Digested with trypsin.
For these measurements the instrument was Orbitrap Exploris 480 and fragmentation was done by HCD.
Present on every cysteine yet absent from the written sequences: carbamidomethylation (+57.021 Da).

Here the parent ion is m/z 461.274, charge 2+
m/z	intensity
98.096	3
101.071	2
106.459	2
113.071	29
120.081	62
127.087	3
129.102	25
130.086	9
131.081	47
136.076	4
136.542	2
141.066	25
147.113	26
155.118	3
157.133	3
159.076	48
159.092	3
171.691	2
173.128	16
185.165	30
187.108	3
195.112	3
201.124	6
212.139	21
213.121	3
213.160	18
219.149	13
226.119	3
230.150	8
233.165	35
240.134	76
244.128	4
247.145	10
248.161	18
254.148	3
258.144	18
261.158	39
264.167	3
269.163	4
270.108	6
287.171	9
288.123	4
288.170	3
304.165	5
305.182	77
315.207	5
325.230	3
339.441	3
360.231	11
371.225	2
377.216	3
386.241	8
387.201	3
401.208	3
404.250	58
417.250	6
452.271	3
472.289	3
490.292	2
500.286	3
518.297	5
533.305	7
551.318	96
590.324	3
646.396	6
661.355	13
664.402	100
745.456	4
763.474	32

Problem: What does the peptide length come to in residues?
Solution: A total of 9 residues.

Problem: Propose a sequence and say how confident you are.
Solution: GTVLFVGTK
Est. probability: 99%

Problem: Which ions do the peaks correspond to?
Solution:
120.081,F immonium
129.102,y1-H2O
130.086,y1-NH3
131.081,a2
141.066,b2-H2O
147.113,y1
159.076,b2
173.128,internal-TV-CO
185.165,internal-VL-CO
201.124,internal-TV
213.160,internal-VL
219.149,internal-FV-CO
230.150,a3
233.165,internal-LF-CO
240.134,b3-H2O
247.145,internal-FV
248.161,y2
258.144,b3
261.158,internal-LF
287.171,y3-H2O
304.165,internal-FVG
305.182,y3
371.225,b4
386.241,y4-H2O
404.250,y4
417.250,internal-LFVG
452.271,precursor-H2O++
500.286,b5-H2O
518.297,b5
533.305,y5-H2O
551.318,y5
646.396,y6-H2O
664.402,y6
745.456,y7-H2O
763.474,y7

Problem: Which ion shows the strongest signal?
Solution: For m/z 664.402, the assignment is y6: the last 6 residues (LFVGTK), charge 1+.

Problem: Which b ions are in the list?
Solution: b2, b3, b4 and b5.